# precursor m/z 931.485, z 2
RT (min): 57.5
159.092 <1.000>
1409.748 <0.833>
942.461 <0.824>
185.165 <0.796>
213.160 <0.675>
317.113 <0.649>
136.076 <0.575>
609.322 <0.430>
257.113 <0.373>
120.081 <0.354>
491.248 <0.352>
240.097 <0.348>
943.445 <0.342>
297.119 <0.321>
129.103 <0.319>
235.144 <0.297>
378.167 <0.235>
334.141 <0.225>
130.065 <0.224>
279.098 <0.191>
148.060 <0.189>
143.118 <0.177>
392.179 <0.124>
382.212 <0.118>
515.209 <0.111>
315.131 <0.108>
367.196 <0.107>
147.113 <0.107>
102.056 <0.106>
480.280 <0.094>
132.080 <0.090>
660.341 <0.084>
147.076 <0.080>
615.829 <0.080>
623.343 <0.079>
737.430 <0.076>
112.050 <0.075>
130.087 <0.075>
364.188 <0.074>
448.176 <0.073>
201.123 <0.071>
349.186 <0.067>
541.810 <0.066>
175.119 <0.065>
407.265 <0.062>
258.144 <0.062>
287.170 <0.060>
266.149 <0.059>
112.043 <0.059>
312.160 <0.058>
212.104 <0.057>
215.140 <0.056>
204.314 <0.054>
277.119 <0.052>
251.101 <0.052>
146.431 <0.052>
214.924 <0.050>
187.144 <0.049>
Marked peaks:
mz,ion
148.060,y1 +E
334.141,y2 +W
942.461,y8
213.160,b2 +IV
491.248,b4 +YD
185.165,a2
266.149,internal-PPA
367.196,internal-PPAT
378.167,internal-VYD
392.179,internal-YDI
480.280,internal-PPATI
609.322,internal-PPATIE
102.056,imm. E
136.076,imm. Y
159.092,imm. W
Rank 1: IVYDITSKPPATIEWE, probability 0.75; else none of these, probability 0.25
Precursor neutral mass: 1860.955 Da

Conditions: The sample: organism: Treponema pedis; material: cell pellet. Proteolysis was carried out with trypsin. What were the spectra measured on? Q Exactive.